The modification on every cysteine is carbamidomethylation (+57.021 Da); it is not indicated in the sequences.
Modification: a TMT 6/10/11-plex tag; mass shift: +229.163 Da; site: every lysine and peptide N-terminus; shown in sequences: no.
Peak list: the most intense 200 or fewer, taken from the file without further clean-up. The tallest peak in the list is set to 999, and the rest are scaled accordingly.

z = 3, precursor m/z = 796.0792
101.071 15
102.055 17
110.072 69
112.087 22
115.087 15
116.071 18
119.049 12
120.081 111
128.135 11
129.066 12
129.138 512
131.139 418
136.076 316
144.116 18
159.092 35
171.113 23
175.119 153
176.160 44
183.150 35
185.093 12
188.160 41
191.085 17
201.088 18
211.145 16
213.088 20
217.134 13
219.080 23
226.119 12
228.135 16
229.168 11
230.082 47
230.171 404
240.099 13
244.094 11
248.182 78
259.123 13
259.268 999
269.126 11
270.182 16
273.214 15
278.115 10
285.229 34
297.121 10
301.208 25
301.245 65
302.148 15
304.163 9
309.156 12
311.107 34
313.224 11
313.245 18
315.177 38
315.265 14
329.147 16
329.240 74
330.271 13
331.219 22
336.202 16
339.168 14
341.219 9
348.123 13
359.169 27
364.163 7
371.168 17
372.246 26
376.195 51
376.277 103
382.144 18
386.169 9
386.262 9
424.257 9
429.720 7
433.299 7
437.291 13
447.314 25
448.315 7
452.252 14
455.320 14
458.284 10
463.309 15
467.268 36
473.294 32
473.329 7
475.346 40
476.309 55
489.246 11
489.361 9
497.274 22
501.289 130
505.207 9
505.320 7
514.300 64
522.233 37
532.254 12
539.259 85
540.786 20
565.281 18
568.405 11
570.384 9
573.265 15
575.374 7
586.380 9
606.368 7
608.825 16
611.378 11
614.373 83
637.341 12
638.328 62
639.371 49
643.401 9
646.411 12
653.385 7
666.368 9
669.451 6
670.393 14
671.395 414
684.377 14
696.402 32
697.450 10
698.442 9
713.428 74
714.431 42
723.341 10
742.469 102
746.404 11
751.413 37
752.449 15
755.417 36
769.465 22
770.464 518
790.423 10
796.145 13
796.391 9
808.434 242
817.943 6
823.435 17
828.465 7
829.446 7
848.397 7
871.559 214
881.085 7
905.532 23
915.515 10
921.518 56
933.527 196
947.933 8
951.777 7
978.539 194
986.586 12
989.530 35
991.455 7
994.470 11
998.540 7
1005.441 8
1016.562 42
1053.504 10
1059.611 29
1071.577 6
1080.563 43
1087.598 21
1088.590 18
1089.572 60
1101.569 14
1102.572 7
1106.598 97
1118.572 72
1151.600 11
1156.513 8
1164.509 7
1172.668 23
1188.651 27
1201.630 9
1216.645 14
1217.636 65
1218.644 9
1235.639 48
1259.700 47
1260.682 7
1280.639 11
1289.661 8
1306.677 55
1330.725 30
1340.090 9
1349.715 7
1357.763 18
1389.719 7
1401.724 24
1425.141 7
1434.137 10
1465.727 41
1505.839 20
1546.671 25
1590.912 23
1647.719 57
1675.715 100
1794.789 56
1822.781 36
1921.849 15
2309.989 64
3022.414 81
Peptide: AAELGVYM(ox)AEQGIGLVYGGSR, probability 0.99
Molecular formula: C102[13C]4H169N26[15N]O33S | Calculated monoisotopic mass: 2385.2201 Da | Share of listed intensity explained: 54% | Bonds covered: 18 of 20 | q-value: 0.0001 | Neutral mass: 2385.216 Da | Residues the ladder does not order: G18-S20
Matched peaks: [(770.464, "b6"), (129.138, "reporter ion"), (131.139, "reporter ion"), (671.395, "b5"), (230.171, "cleaved tag"), (136.076, "Imm-Y"), (808.434, "y8"), (933.527, "b7"), (978.539, "y10"), (175.119, "y1"), (501.289, "b3"), (742.469, "a6"), (1106.598, "y11"), (539.259, "y5"), (614.373, "b4"), (1217.636, "y12-H2O"), (638.328, "y6"), (1089.572, "y11-NH3"), (921.518, "y9"), (1306.677, "y13"), (376.195, "y4"), (1235.639, "y12"), (1080.563, "b8"), (1016.562, "b8-CH4SO"), (1465.727, "b12"), (751.413, "y7"), (522.233, "y5-NH3"), (311.107, "YM(ox) internal"), (473.294, "a3"), (359.169, "y4-NH3"), (372.246, "b2"), (301.208, "b1"), (1401.724, "b12-CH4SO"), (219.080, "M(ox)A internal"), (171.113, "LG internal"), (905.532, "a7"), (112.087, "Imm-R-NH3"), (1087.598, "b9-CH4SO"), (201.088, "AE internal"), (382.144, "YM(ox)A internal"), (191.085, "M(ox)A-CO internal"), (102.055, "Imm-E"), (270.182, "LGV internal"), (228.135, "GIG internal"), (329.147, "AEQ internal"), (302.148, "y3-NH3"), (752.449, "b6-H2O"), (101.071, "Imm-Q"), (273.214, "a1"), (1216.645, "b10-CH4SO"), (348.123, "M(ox)AE internal"), (1151.600, "b9"), (128.135, "reporter ion"), (1280.639, "b10"), (278.115, "YGG internal"), (915.515, "b7-H2O"), (586.380, "a4"), (643.401, "a5"), (341.219, "GIGL internal"), (386.169, "AEQG internal"), (1218.644, "y12-H2O+i"), (1289.661, "y13-NH3"), (653.385, "b5-H2O"), (1389.719, "y14-CH4SO")]

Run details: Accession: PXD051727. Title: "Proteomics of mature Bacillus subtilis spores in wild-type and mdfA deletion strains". Species of origin: Bacillus subtilis PY79. Sample details: strain: PY79; material: mature spores; extract: high pH reversed-phase peptide fraction; fraction: 4. The protease here was trypsin. Instrument of acquisition: Orbitrap Fusion.